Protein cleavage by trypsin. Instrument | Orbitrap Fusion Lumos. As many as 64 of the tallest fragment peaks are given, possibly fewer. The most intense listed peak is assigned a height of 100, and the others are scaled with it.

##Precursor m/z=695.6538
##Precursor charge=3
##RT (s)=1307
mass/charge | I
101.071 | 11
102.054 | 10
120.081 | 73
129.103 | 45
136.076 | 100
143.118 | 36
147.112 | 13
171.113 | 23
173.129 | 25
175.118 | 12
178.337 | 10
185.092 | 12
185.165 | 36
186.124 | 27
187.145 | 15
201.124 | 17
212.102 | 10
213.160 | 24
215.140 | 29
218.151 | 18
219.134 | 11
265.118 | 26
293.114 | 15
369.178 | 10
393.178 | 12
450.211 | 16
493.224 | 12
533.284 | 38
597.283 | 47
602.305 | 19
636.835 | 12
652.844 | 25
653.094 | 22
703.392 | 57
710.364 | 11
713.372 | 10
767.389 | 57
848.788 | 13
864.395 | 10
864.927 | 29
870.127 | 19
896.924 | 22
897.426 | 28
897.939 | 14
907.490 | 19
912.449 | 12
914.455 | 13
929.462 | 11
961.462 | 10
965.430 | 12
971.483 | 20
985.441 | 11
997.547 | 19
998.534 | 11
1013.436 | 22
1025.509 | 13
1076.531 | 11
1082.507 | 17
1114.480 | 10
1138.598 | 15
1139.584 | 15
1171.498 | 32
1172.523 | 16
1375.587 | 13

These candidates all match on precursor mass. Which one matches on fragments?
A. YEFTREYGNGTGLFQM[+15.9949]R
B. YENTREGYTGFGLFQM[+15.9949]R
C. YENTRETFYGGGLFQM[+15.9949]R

B

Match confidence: 0.99
Assignments: 101.071 is Q immonium | 102.054 is E immonium | 120.081 is F immonium | 136.076 is Y immonium | 175.118 is y1 | 265.118 is a2 | 293.114 is b2 | 450.211 is y3 | 533.284 is y4-64 | 597.283 is y4 | 703.392 is y6-64 | 710.364 is y5 | 767.389 is y6 | 864.927 is y15-64(2+) | 896.924 is y15(2+) | 897.426 is y7-17 | 914.455 is y7 | 961.462 is y16(2+) | 971.483 is y8 | 985.441 is a8 | 1013.436 is b8 | 1114.480 is b9 | 1171.498 is b10 | 1375.587 is b12